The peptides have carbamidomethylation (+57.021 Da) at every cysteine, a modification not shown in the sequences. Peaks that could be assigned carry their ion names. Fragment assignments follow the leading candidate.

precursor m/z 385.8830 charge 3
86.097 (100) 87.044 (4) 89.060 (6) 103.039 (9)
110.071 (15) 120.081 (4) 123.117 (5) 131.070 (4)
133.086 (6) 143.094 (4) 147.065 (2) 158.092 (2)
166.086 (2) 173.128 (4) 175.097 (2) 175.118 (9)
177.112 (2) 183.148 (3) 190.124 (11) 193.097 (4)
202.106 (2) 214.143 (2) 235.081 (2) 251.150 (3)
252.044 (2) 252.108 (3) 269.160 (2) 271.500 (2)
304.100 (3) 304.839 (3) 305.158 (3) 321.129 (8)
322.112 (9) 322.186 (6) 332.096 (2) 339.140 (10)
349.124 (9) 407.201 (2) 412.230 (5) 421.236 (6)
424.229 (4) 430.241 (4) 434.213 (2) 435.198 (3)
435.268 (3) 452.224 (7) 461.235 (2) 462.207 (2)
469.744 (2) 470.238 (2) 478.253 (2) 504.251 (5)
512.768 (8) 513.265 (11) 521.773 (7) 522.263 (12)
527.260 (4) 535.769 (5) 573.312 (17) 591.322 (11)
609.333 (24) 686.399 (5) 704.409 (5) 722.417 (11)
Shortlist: unidentified
Measured neutral mass: 1154.627 Da

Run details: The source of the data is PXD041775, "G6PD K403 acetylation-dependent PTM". Origin (species): Homo sapiens. The sample: strain: HEK293T; material: immunoprecipitated Flag-tagged G6PD (gel band); extract: anti-Flag immunoprecipitation, in-gel tryptic digest. The protease used was trypsin. MS instrument: Q Exactive | fragmentation: HCD.